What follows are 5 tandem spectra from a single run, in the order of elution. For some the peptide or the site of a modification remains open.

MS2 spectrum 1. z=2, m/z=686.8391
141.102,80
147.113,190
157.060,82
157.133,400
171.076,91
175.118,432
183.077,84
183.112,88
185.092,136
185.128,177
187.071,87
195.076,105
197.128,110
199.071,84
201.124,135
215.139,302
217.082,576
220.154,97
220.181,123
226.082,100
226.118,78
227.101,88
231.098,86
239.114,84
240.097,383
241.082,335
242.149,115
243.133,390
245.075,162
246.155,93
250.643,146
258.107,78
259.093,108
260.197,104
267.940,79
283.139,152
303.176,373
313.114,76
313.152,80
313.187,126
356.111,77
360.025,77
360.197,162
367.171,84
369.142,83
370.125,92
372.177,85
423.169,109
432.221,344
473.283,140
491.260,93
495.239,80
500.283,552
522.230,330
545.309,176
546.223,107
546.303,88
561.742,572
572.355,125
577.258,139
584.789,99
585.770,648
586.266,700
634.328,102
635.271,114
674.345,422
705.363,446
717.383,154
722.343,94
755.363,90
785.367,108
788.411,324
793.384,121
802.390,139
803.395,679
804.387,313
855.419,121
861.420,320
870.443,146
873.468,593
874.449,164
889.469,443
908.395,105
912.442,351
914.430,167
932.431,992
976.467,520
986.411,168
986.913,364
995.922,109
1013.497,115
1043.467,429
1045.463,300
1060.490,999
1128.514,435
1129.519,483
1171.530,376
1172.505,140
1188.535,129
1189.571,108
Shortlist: {"ALQQEQ(deam)EIEQR": 0.99}
PTMs: deamidation on Q6
Intensity explained: 36%
Bonds covered: 9 of 10
Precursor neutral mass: 1371.664 Da
Interpreted peaks: {"a2": 157.133, "y1": 175.118, "b2": 185.128, "y2": 303.176, "b3": 313.187, "int Q(deam)EI": 372.177, "y3": 432.221, "y8-NH3^2": 522.230, "y4": 545.309, "y9-H2O^2": 585.770, "y9-NH3^2": 586.266, "y5": 674.345, "y6-H2O": 785.367, "y6": 803.395, "y7-H2O": 914.430, "y7": 932.431, "y8-NH3": 1043.467, "y8": 1060.490, "y9-NH3": 1171.530, "y9": 1188.535}

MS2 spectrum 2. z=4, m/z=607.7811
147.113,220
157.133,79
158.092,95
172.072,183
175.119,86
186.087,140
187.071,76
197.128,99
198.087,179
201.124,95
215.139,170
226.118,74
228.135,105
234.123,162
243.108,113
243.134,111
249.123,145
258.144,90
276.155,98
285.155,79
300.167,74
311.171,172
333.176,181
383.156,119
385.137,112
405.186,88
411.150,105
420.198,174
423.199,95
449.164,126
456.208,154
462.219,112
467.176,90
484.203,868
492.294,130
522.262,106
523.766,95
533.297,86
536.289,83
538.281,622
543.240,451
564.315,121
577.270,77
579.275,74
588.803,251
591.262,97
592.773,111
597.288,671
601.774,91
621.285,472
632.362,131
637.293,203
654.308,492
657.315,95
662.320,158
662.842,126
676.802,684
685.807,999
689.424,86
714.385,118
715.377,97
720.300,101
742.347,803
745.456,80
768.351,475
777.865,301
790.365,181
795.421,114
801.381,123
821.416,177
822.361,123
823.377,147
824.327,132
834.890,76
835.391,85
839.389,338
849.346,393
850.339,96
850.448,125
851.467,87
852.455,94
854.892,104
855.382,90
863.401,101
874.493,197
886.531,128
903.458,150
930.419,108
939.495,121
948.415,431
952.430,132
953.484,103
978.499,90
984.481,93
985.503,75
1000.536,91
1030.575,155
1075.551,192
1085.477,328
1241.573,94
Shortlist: {"(carb)-M(ox)ENGVLGNALEGVHVEEEEGEK": 0.99}
PTMs: carbamylation on the N-terminus and oxidation on M1
Intensity explained: 36%
Bonds covered: 16 of 21
Protein: Nuclear autoantigenic sperm protein (NASP, P49321)
Precursor neutral mass: 2427.095 Da
Interpreted peaks: {"y1": 147.113, "int GNA": 243.108, "y2-H2O": 258.144, "y2": 276.155, "int LGN": 285.155, "y3": 333.176, "int EGVH": 423.199, "y4": 462.219, "y9^2": 543.240, "y5": 591.262, "y10^2": 592.773, "y11^2": 621.285, "y12-H2O^2": 676.802, "y12^2": 685.807, "y6": 720.300, "y13^2": 742.347, "y14^2": 777.865, "y15^2": 834.890, "y15^2 isotope": 835.391, "y7": 849.346, "b16^2": 854.892, "y16^2": 863.401, "y8": 948.415, "y9": 1085.477, "y11": 1241.573}

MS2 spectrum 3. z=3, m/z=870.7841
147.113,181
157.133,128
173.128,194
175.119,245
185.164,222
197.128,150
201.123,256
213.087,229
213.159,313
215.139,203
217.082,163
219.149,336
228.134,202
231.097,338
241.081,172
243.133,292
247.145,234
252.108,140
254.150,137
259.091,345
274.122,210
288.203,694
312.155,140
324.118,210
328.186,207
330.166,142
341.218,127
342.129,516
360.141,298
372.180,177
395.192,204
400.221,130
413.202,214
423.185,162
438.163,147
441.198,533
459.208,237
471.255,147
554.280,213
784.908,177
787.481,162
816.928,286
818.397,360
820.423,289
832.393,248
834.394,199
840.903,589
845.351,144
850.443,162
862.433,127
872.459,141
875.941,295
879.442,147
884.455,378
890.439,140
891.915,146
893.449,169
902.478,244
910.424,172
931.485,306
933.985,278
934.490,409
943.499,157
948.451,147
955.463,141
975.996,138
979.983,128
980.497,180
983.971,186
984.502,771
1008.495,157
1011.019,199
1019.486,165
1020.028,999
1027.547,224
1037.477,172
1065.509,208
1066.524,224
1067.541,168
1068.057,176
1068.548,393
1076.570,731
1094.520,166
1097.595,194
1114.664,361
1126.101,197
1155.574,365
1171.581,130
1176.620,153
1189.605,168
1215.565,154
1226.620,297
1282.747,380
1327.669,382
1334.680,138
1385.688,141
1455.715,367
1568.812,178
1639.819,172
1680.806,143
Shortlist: {"EETVLATVQALQTASHLSQQ(deam)ADLR": 0.50, "EETVLATVQALQTASHLSQ(deam)QADLR": 0.50}
The fragments leave the site open.
Protein: Dolichyl-diphosphooligosaccharide--protein glycosyltransferase subunit 2 (RPN2, P04844)
Precursor neutral mass: 2609.330 Da
Interpreted peaks (top candidate): {"int TV-CO": 173.128, "y1": 175.119, "int VL-CO": 185.164, "int TV": 201.123, "int VL": 213.159, "int VQ": 228.134, "a2": 231.097, "b2-H2O": 241.081, "b2": 259.091, "y2": 288.203, "int ETV-H2O": 312.155, "int ETV": 330.166, "b3-H2O": 342.129, "b3": 360.141, "int ATVQ": 400.221, "b4-H2O": 441.198, "b4": 459.208, "b5-H2O": 554.280, "y14^2": 784.908, "y7": 818.397, "y15^2": 820.423, "y16-NH3^2": 875.941, "y16^2": 884.455, "y8": 931.485, "y17^2": 933.985, "y17^2 isotope": 934.490, "y18-NH3^2": 975.996, "y18^2": 984.502, "y19-H2O^2": 1011.019, "y19^2": 1020.028, "y20-NH3^2": 1068.057, "y9": 1068.548, "y20^2": 1076.570, "y21^2": 1126.101, "y10": 1155.574, "y22^2": 1176.620, "y11": 1226.620, "y12": 1327.669, "y13": 1455.715, "y14": 1568.812, "y15": 1639.819}

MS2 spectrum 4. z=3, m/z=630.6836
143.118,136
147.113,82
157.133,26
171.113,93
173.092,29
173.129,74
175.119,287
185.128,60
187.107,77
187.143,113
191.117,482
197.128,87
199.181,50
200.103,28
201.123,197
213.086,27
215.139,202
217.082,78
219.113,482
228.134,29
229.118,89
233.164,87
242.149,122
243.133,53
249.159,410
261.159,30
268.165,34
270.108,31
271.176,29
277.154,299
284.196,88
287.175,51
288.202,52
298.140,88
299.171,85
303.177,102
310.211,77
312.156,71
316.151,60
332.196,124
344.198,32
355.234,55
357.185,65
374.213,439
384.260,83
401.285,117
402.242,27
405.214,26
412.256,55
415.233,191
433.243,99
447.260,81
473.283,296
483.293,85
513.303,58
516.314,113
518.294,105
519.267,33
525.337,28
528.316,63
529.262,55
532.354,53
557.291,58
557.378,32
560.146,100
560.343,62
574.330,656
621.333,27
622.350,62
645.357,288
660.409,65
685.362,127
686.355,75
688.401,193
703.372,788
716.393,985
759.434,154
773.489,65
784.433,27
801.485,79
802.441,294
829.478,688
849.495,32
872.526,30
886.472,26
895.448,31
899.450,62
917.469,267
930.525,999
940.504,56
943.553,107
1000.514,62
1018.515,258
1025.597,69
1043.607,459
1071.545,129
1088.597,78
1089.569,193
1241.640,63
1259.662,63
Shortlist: {"LYIGLAGLATDVQ(deam)TVAQR": 0.99}
PTMs: deamidation on Q13
Intensity explained: 40%
Bonds covered: 15 of 17
Protein: Proteasome subunit beta type-3 (PSMB3, P49720)
Precursor neutral mass: 1889.029 Da
Interpreted peaks: {"y1": 175.119, "int GLA": 242.149, "a2": 249.159, "b2": 277.154, "int IGL": 284.196, "int TDV-H2O": 298.140, "int VAQ": 299.171, "y2": 303.177, "int TDV": 316.151, "int IGLA": 355.234, "y3-NH3": 357.185, "y3": 374.213, "b4": 447.260, "y4": 473.283, "b5": 560.343, "y5": 574.330, "y12-H2O^2": 621.333, "a7": 660.409, "y6-H2O": 685.362, "b7": 688.401, "y6": 703.372, "a8": 773.489, "y7-H2O": 784.433, "b8": 801.485, "y7": 802.441, "b9": 872.526, "y8-H2O": 899.450, "y8": 917.469, "y9": 1018.515, "y10-H2O": 1071.545, "b11": 1088.597, "y12-H2O": 1241.640, "y12": 1259.662}

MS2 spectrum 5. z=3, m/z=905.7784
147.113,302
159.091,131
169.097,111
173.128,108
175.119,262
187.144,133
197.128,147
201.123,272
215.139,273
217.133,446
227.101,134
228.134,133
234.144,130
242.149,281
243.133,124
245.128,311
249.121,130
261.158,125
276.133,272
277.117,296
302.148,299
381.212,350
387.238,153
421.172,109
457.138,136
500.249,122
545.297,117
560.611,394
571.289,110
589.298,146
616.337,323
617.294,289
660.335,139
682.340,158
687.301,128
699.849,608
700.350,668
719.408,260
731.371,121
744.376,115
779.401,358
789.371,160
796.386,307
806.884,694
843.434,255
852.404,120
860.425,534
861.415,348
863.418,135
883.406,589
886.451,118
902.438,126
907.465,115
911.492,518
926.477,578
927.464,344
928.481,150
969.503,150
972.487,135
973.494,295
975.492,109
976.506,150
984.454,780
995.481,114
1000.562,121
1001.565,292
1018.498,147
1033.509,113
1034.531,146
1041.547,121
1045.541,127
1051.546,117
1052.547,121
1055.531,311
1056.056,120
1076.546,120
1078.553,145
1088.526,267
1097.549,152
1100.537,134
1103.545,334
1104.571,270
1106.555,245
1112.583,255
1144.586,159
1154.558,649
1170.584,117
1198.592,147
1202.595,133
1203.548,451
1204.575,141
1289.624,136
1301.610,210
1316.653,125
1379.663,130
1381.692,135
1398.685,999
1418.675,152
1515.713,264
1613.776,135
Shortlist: {"YAGEPVPFIEPPESFEFYAQ(deam)QLR": 0.45, "YAGEPVPFIEPPESFEFYAQQ(deam)LR": 0.40}
The fragments leave the site open.
Protein: Leucine-rich PPR motif-containing protein, mitochondrial (LRPPRC, P42704)
Precursor neutral mass: 2714.313 Da
Interpreted peaks (top candidate): {"y1": 175.119, "b4": 421.172, "y4": 545.297, "a6": 589.298, "y5": 616.337, "b6": 617.294, "y6": 779.401, "y13^2": 806.884, "b8": 861.415, "y7": 926.477, "y8": 1055.531, "b10": 1103.545, "y9": 1202.595, "y10": 1289.624, "y11": 1418.675, "y12": 1515.713}

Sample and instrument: Sample: Homo sapiens. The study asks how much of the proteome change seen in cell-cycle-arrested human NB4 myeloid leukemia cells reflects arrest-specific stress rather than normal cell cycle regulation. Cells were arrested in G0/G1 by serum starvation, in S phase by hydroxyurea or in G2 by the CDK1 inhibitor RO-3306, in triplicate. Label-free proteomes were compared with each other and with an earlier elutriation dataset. Recorded for this sample: strain: NB4; material: cells; medium: RPMI-1640; method: label-free nanoLC-MS/MS, Q Exactive, Top10 HCD. The proteins were cleaved with trypsin. Precursor fragmentation: HCD.